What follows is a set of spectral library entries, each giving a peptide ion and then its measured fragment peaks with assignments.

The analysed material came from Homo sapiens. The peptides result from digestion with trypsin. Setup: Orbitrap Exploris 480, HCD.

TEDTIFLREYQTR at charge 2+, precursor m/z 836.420
[
120.081 = 83 [immonium F]
129.102 = 73
136.076 = 67 [immonium Y]
147.113 = 64
157.109 = 58 [y1-18]
175.119 = 200 [y1]
203.103 = 51 [a2]
204.087 = 51
213.033 = 216
227.296 = 869
229.119 = 78
231.098 = 105 [b2]
259.140 = 57 [y2-17]
276.167 = 61 [y2]
346.125 = 84 [b3]
396.224 = 59
397.209 = 201
429.162 = 88 [b4-18]
447.173 = 154 [b4]
468.281 = 65
495.293 = 59
496.276 = 317
530.306 = 54
534.409 = 57
567.288 = 90 [y4]
624.336 = 192
625.319 = 495
663.862 = 999 [y10^2]
696.333 = 77 [y5]
721.376 = 302 [y11^2]
737.419 = 491
814.405 = 326
814.908 = 407
827.417 = 126 [p-18^2]
827.917 = 175 [p-18^2 13C]
875.572 = 53
948.490 = 96 [y7-17]
976.507 = 47 [b8]
1095.559 = 252 [y8-17]
1105.549 = 77 [b9]
]
Match probability: 99%

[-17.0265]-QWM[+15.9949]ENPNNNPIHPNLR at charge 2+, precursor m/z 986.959
[
138.055 = 78
175.119 = 110 [y1]
227.292 = 403
227.300 = 332
274.092 = 30
316.096 = 62
326.146 = 34 [NPN internal]
366.140 = 39
403.803 = 30
412.195 = 36
440.190 = 39 [NPNN internal]
445.153 = 166 [b3]
493.142 = 31
499.299 = 999 [y4]
574.198 = 39 [b4]
575.901 = 30
600.300 = 34
634.829 = 57 [y11-17^2]
636.358 = 371 [y5]
643.342 = 200 [y11^2]
670.228 = 36 [b5-18]
688.239 = 79 [b5]
700.364 = 60 [y12^2]
778.372 = 34
787.383 = 43
846.494 = 379 [y7]
889.413 = 36
896.364 = 35
945.958 = 45
946.446 = 116
954.958 = 632 [p-64^2]
960.536 = 69 [y8]
978.445 = 349 [p-17^2]
996.354 = 45 [b8-17]
1063.420 = 31 [b9-64]
1074.581 = 67 [y9]
1110.393 = 37 [b9-17]
1127.419 = 103 [b9]
1188.615 = 44 [y10]
1199.591 = 39
]
Match probability: 99%

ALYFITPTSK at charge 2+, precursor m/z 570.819
[
120.081 = 158 [immonium F]
120.180 = 49
123.117 = 133
129.102 = 77 [y1-18]
136.076 = 214 [immonium Y]
147.394 = 47
156.102 = 256
157.133 = 163 [a2]
161.489 = 48
185.128 = 101 [b2]
202.108 = 89
216.123 = 799
227.293 = 999
227.301 = 503
235.108 = 50
242.138 = 54
283.144 = 65
288.202 = 57
298.201 = 280
311.139 = 68
317.170 = 54
331.186 = 58
343.161 = 47
343.209 = 128
352.106 = 59
357.202 = 952
371.217 = 857
422.199 = 48
432.198 = 51
432.244 = 75 [y4]
439.280 = 58
443.142 = 83
533.292 = 90 [y5]
646.376 = 122 [y6]
766.892 = 48
793.445 = 128 [y7]
803.373 = 47
840.438 = 57
893.623 = 58
956.508 = 144 [y8]
]
Match probability: 99%

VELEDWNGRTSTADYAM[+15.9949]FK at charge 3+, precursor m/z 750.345
[
120.081 = 96 [immonium F]
133.065 = 46
147.113 = 80 [y1]
159.092 = 52 [immonium W]
185.165 = 108
187.108 = 38
201.123 = 373 [a2]
213.160 = 76
215.139 = 95 [EL-28 internal]
227.291 = 270
227.299 = 999
229.118 = 562 [b2]
229.125 = 50
234.251 = 41
243.134 = 44 [EL internal]
294.181 = 45 [y2]
342.202 = 72 [b3]
358.161 = 37 [LED internal]
441.217 = 39 [y3]
675.316 = 104 [y5]
682.319 = 48 [y12^2]
739.346 = 49 [y13^2]
800.380 = 102 [y14-64^2]
832.380 = 140 [y14^2]
857.893 = 142 [y15-64^2]
870.728 = 39
882.899 = 84
889.894 = 235 [y15^2]
890.395 = 291 [y15^2 13C]
922.414 = 50 [y16-64^2]
922.918 = 107 [y16-64^2 13C]
945.408 = 47 [y8-17]
954.414 = 288 [y16^2]
978.957 = 134 [y17-64^2]
979.458 = 188 [y17-64^2 13C]
1010.957 = 418 [y17^2]
1011.458 = 589 [y17^2 13C]
1043.477 = 92 [y18-64^2]
1066.979 = 52
1075.476 = 192 [y18^2]
]
Match probability: 99%